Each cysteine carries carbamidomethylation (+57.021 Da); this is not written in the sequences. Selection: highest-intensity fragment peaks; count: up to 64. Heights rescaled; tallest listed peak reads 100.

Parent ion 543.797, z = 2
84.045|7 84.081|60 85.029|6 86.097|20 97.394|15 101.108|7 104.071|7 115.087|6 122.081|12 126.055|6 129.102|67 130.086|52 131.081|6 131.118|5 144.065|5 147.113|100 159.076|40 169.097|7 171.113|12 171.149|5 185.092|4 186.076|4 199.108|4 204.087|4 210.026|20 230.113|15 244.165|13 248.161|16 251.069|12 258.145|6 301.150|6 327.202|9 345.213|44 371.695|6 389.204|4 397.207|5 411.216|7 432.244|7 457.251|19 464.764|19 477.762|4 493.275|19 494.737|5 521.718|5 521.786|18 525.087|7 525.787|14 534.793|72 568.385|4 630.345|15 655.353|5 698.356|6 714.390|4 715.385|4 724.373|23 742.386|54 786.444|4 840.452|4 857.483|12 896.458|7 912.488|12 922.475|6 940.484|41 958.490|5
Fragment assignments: y1 (147.113) | y2 (248.161) | y3 (345.213) | y4 (432.244) | y6 (630.345) | y7 (786.444) | y8 (857.483) | y9++ (464.764) | y10++ (493.275) | b2 (159.076) | b3 (230.113) | b4 (301.150) | b5 (457.251) | b7 (655.353) | b8 (742.386) | b8++ (371.695) | b10 (940.484) | y1-H2O (129.102) | y1-NH3 (130.086) | y3-H2O (327.202) | y5-H2O++ (258.145) | y8-NH3 (840.452) | b8-H2O (724.373) | b9-H2O++ (411.216) | b10-H2O (922.475) | a2 (131.081) | a8 (714.390) | a10 (912.488) | precursor-H2O++ (534.793) | int(PT-CO) (171.113) | int(SP) (185.092) | int(PT) (199.108) | K-NH3 immonium (84.081) | K immonium (101.108)
Proposed peptide: TGAARPTSPTK
P(correct): 0.99
Precursor neutral mass: 1085.579 Da; Cleavage: one end was not made by the enzyme; Residues whose order the peaks leave open: P6-T7

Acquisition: The sample originates from Porites lobata. The sample: material: coral fragment; extract: host S9 post-mitochondrial protein fraction, tryptic digest. The digest was prepared with trypsin. How were the spectra acquired? On Q Exactive, using HCD.